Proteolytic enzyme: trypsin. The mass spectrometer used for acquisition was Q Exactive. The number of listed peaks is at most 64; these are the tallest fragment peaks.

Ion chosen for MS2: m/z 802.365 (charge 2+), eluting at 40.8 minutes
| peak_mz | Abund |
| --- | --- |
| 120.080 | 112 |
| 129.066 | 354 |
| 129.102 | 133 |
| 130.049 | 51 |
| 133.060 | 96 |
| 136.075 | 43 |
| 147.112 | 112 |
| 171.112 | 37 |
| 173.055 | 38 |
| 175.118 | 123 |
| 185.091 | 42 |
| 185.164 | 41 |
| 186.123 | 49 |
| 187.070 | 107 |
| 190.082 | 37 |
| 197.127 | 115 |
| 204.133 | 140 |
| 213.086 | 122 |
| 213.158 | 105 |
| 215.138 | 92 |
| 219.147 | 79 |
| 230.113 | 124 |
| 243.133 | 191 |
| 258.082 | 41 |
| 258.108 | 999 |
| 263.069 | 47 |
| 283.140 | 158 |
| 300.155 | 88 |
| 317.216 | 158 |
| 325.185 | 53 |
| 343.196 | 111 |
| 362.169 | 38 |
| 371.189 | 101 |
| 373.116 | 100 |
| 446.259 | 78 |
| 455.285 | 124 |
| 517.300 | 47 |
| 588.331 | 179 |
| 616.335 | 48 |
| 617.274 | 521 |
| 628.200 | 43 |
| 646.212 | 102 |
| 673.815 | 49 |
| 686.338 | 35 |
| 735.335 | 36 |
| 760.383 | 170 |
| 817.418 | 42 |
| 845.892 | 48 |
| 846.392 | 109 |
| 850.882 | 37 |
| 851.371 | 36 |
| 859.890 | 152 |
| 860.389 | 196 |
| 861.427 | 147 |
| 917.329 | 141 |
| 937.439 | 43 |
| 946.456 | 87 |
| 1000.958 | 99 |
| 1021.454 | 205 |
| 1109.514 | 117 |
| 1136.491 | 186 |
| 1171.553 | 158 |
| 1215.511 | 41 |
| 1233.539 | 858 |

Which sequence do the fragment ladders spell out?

The precursor at m/z 802.365, charge 2+, has a neutral mass of 1602.715 Da.

In the y series, reading runs from the C-terminus and begins at water plus a proton (19.018):
y1 147.112: +128.094 = K
y2 204.133: +57.021 = G
y3 317.216: +113.083 = L/I
y4 446.259: +129.043 = E
y5 517.300: +71.041 = A
y6 588.331: +71.031 = A
y8 760.383: +172.052 = tentatively D + G, order unknown
y9 861.427: +101.044 = T
y10 1021.454: +160.027 = C(+57.02)
y11 1136.491: +115.037 = D
y12 1233.539: +97.048 = P
End of the y ladder to MH+: 370.18 = an unresolved gap

b ions in order from the N-terminus, measured from a proton (1.007):
b 129.066: +128.059 = tentatively Q, or A + G, order unknown
b 258.108: +129.042 = E
b 371.189: +113.081 = L/I

The steps fix <gap 128.059>ELPDC(+57.02)T<gap 172.052>AAELGK, where a mass stands for residues that they leave open. L = Leu or Ile.

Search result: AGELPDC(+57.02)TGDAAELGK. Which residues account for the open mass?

128.059 = AG (calculated 128.059)
172.052 = GD (calculated 172.048)
Whole peptide: calculated 1602.720 Da, measured 1602.715.

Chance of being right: 99%
Fragment annotation: y1 147.112 | y2 204.133 | y3 317.216 | y4 446.259 | y5 517.300 | y6 588.331 | y8 760.383 | y9 861.427 | y10 1021.454 | y11 1136.491 | y12 1233.539 | y12^2 617.274 | y13^2 673.815 | b2 129.066 | b3 258.108 | b4 371.189 | y1-18 129.102 | y2-18 186.123 | y7-17 686.338 | y12-18 1215.511 | a3 230.113 | a4 343.196 | internal LG 171.112 | internal GD 173.055 | internal PD-28 185.091 | internal GE 187.070 | internal PD 213.086 | internal EL-28 215.138 | internal EL 243.133 | internal GEL 300.155 | internal PDC(+57.02) 373.116 | internal PDC(+57.02)TGD 646.212
Probably mixed in: M(+15.99)DSFYESNPGLSSR, charge 2, m/z 803.34; its peaks: y1 175.118 | b2 263.069 | y6 616.335 | y8 817.418 | y9 946.456 | y10 1109.514